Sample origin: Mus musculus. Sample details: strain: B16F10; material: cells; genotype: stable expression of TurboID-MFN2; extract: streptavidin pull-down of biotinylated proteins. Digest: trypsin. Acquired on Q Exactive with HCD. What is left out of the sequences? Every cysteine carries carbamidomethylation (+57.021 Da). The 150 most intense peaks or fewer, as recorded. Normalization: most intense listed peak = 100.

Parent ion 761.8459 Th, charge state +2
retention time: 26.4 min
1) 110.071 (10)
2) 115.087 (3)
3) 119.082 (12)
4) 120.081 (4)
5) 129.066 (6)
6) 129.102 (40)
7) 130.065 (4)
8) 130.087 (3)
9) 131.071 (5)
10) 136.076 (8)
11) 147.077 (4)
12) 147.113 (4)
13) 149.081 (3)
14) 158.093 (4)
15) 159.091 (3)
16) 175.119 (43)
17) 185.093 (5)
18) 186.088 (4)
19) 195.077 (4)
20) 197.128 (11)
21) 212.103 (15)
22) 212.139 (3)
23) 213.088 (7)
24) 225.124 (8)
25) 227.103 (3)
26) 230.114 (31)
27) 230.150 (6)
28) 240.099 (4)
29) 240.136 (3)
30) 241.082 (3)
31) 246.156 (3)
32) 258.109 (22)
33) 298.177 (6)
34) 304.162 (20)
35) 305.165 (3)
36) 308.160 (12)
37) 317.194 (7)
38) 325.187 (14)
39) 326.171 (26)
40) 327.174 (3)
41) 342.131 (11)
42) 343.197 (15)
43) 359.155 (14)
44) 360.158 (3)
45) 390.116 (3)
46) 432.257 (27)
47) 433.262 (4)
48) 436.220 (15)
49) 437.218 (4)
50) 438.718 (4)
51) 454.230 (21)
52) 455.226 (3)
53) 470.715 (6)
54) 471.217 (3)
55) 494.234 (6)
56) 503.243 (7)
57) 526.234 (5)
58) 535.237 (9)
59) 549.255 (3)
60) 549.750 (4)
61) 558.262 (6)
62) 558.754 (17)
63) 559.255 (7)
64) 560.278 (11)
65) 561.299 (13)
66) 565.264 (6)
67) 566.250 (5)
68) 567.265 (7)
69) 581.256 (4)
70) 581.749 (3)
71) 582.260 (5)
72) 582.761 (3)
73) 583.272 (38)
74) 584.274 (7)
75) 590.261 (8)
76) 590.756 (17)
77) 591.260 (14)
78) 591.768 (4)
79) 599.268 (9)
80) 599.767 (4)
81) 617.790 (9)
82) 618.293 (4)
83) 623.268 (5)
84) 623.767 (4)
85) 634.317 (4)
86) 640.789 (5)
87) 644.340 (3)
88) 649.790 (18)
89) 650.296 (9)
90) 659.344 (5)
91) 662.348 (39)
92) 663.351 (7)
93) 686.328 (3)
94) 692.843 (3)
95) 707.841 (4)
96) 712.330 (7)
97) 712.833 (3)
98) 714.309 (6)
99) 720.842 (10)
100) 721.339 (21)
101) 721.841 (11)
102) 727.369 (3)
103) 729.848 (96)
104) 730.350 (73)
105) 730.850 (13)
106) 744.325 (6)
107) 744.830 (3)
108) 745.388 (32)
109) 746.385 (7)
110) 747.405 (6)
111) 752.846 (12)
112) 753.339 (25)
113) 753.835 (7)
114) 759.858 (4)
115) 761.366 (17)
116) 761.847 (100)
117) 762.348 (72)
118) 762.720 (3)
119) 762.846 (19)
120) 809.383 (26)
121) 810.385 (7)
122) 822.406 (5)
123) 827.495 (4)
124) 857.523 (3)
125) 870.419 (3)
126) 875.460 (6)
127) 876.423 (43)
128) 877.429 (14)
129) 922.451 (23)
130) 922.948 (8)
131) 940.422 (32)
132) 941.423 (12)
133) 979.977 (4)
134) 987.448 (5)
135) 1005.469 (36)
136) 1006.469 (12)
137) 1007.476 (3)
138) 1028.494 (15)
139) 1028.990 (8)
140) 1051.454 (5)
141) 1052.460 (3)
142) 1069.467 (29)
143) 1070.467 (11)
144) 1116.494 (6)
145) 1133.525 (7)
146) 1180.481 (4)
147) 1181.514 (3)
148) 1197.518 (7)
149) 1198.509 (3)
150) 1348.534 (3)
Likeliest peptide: (pyro)-QLTQEMM(ox)TEKER
Estimated probability: 99%
Close rivals: none in contention
Molecular formula: C61H103N17O24S2
Theoretical neutral mass: 1521.6803 Da
Explained intensity: 73%
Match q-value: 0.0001
Protein: Kinectin 1 (Ktn1, F8VQC7)
Species: Mus musculus
Precursor neutral mass: 1521.677 Da
Residues whose order the peaks leave open: Q1-L2
Peak labels:
- y1, 175.12
- y2, 304.16
- y3, 432.26
- y4, 561.30
- y5, 662.35
- y6, 809.38
- y7, 940.42
- y7^2+, 470.72
- y8, 1069.47
- y8^2+, 535.24
- y9, 1197.52
- y9^2+, 599.27
- y10^2+, 649.79
- b2, 225.12
- b3, 326.17
- b4, 454.23
- b5, 583.27
- b6, 714.31
- y1-NH3, 158.09
- y5-H2O, 644.34
- y6-CH4SO, 745.39
- y7-CH4SO, 876.42
- y7-CH4SO^2+, 438.72
- y8-CH4SO, 1005.47
- y8-H2O, 1051.45
- y8-H2O^2+, 526.23
- y9-CH4SO, 1133.53
- y9-CH4SO^2+, 567.27
- y9-H2O^2+, 590.26
- y9-NH3^2+, 590.76
- y10-CH4SO^2+, 617.79
- y10-H2O^2+, 640.79
- b3-H2O, 308.16
- b4-H2O, 436.22
- b5-H2O, 565.26
- b5-NH3, 566.25
- a2, 197.13
- a3, 298.18
- precursor-CH4SO^2+, 729.85
- precursor-H2O^2+, 752.85
- precursor-NH3^2+, 753.34
- precursor^2+, 761.85
- TQ-H2O internal, 212.10
- TQ internal, 230.11
- QE-H2O internal, 240.10
- QE internal, 258.11
- LTQ-H2O internal, 325.19
- LTQ internal, 343.20
- TQE internal, 359.16
- y2 isotope, 305.17
- b3 isotope, 327.17
- TQE internal isotope, 360.16
- y3 isotope, 433.26
- y7^2+ isotope, 471.22
- b5 isotope, 584.27
- y9-NH3^2+ isotope, 591.26
- y9^2+ isotope, 599.77
- y10-CH4SO^2+ isotope, 618.29
- y10^2+ isotope, 650.30
- y5 isotope, 663.35
- precursor-CH4SO^2+ isotope, 730.35
- precursor-CH4SO^2+ 2nd isotope, 730.85
- y6-CH4SO isotope, 746.39
- precursor-NH3^2+ isotope, 753.84
- precursor^2+ isotope, 762.35
- precursor^2+ 2nd isotope, 762.85
- y6 isotope, 810.39
- y7-CH4SO isotope, 877.43
- y7 isotope, 941.42
- y8-CH4SO isotope, 1006.47
- y8-CH4SO 2nd isotope, 1007.48
- y8-H2O isotope, 1052.46
- y8 isotope, 1070.47